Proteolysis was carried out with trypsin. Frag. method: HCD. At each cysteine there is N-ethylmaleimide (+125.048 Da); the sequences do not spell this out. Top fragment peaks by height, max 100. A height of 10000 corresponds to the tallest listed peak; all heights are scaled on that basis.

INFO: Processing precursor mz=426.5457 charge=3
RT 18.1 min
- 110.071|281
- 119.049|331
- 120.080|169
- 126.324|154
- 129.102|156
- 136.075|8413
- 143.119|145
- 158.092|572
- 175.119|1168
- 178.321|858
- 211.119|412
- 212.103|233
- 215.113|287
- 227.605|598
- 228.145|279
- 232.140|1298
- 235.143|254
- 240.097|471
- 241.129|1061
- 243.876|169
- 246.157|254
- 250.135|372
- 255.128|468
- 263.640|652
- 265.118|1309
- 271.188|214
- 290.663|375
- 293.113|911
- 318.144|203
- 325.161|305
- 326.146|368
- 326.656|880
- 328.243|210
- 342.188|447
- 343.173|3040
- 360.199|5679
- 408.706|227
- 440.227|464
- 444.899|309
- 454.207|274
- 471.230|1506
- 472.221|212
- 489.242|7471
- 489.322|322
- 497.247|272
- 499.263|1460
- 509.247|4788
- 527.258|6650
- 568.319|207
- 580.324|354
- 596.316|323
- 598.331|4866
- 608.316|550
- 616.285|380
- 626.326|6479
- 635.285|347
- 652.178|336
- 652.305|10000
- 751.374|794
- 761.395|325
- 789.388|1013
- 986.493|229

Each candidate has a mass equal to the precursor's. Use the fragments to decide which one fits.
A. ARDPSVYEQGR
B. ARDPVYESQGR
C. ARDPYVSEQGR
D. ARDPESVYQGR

The answer is ARDPSVYEQGR, option A.

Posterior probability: 0.99
Peaks accounted for: 136.075 [immonium Y]; 158.092 [y1-NH3]; 175.119 [y1]; 211.119 [b2-NH3]; 212.103 [b4-NH3 2+]; 215.113 [y2-NH3]; 228.145 [b2]; 232.140 [y2]; 255.128 [b5-H2O 2+]; 265.118 [int(YE-CO)]; 293.113 [int(YE)]; 318.144 [y5-NH3 2+]; 325.161 [b3-H2O]; 326.146 [b3-NH3]; 326.656 [y5 2+]; 342.188 [y3-H2O]; 343.173 [b3]; 360.199 [y3]; 440.227 [b4]; 471.230 [y4-H2O]; 489.242 [y4]; 499.263 [a5]; 509.247 [b5-H2O]; 527.258 [b5]; 598.331 [a6]; 608.316 [b6-H2O]; 626.326 [b6]; 635.285 [y5-NH3]; 652.305 [y5]; 751.374 [y6]; 761.395 [a7]; 789.388 [b7]